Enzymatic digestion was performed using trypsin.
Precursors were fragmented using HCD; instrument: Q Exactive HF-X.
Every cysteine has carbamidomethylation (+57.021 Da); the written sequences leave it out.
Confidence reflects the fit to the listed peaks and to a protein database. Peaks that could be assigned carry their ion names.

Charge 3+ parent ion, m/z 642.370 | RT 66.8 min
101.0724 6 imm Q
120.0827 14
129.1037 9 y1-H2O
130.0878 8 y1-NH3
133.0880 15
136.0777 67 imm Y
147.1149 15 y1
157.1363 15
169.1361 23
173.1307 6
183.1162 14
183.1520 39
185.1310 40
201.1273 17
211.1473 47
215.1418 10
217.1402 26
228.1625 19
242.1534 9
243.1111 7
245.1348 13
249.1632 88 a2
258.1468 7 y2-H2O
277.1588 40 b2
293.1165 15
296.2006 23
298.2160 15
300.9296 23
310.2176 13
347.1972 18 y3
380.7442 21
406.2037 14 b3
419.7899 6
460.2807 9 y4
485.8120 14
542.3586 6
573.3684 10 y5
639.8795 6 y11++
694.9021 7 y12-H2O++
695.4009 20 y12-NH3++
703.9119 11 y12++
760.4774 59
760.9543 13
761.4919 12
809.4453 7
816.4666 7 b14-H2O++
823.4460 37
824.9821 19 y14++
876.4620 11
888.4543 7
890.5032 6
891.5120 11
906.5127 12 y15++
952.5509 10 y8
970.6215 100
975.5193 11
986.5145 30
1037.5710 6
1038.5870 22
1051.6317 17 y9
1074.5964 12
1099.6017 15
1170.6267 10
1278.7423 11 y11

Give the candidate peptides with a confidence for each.
* IYEIQNIVEHILIAEK, secure
Probable co-eluting peptide: IALYGIDFLMK, 2+, precursor 642.37. Ions: 185.1310 -> b2; 298.2160 -> b3; 823.4460 -> y7; 986.5145 -> y8; 1099.6017 -> y9